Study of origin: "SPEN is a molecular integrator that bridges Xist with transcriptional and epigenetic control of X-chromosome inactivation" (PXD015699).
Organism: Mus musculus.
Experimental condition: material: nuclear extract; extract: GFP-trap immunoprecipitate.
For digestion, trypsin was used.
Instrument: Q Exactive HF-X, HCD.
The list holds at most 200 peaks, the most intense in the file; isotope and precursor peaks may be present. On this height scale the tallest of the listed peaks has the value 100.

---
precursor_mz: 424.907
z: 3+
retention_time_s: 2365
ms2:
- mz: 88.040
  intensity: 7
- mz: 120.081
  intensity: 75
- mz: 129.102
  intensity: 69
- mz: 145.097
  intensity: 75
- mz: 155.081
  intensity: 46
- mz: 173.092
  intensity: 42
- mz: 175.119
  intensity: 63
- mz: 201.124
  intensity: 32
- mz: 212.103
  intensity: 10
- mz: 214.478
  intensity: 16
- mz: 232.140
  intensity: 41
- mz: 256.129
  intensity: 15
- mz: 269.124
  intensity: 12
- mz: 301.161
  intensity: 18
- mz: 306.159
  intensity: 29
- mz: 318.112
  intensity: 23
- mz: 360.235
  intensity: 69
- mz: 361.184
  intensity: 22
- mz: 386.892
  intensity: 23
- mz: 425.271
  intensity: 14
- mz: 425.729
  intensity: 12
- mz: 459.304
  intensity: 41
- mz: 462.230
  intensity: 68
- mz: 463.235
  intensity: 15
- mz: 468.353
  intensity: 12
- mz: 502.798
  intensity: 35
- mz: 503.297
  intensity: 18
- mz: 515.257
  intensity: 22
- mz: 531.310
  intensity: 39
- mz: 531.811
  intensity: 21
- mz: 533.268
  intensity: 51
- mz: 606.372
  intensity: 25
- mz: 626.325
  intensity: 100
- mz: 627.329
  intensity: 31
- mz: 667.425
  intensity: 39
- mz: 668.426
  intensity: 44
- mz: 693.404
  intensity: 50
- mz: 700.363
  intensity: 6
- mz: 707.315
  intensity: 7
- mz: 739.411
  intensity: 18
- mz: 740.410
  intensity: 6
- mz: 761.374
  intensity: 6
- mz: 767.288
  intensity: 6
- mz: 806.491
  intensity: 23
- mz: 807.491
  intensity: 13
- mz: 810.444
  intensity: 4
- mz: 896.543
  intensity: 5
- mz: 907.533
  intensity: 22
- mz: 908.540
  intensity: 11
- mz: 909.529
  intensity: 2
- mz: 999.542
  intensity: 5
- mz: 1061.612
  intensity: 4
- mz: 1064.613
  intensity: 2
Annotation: y1 +R (175.119), y3 +GK (360.235), y4 +V (459.304), y5 +F (606.372), y6 +S (693.404), y7 +L (806.491), y8 +T (907.533), y9++ +P (502.798), y10 +G (1061.612), y10++ (531.310), y11+++ +P (386.892), b3 +GGP (212.103), b4 +G (269.124), int. GPT (256.129), imm F (120.081), y9++ 13C (503.297), y10++ 13C (531.811), y7 13C (807.491), y8 13C (908.540)
What it could be:
1) GGPGPTLSFVGKR (confidence 0.99)
Elemental formula: C57H93N17O16
Calculated monoisotopic mass: 1271.6986 Da
Backbone bonds with an ion: 10 of 12
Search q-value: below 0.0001
Organism: Mus musculus
Likely interfering peptide: GRSPLDLATEGR, 3+, precursor 424.56. Ions: y2 (232.140), b3 (301.161), y3 (361.184), y4 (462.230), y5 (533.268), b6 (626.325), b7 (739.411), y7 (761.374), b8 (810.444)